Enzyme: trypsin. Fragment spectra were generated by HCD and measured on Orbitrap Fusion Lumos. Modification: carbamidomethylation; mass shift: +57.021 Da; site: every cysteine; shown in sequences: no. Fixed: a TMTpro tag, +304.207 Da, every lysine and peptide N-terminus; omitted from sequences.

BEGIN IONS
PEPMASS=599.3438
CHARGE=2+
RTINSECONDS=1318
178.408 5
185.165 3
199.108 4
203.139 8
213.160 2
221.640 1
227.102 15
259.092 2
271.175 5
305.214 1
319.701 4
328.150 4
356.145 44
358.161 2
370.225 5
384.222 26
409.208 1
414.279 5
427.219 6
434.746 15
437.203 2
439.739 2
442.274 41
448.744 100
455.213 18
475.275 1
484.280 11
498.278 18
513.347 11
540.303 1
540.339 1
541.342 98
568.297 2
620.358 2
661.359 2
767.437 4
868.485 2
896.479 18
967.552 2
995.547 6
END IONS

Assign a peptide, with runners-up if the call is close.
HVPEEVLA
Confidence in the match: 95%

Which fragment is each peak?
203.139 y2+; 442.274 b1+; 541.342 b2+; 767.437 b4+; 384.222 b4++; 896.479 b5+; 448.744 b5++; 995.547 b6+; 498.278 b6++; 439.739 b5-H2O++; 414.279 a1+; 513.347 a2+; 868.485 a5+; 967.552 a6+; 185.165 internal-VL-CO; 199.108 internal-PE-CO; 213.160 internal-VL; 227.102 internal-PE; 259.092 internal-EE; 356.145 internal-PEE; 358.161 internal-EEV; 455.213 internal-VPEE; 568.297 internal-PEEVL; 305.214 tag ion

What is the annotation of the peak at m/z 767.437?
What appears at m/z 767.437 is b4+, namely the first 4 residues (HVPE), charge 1+.

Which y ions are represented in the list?
y2.

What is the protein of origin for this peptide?
Bleomycin hydrolase (BLMH, Q13867), residues 428 to 435.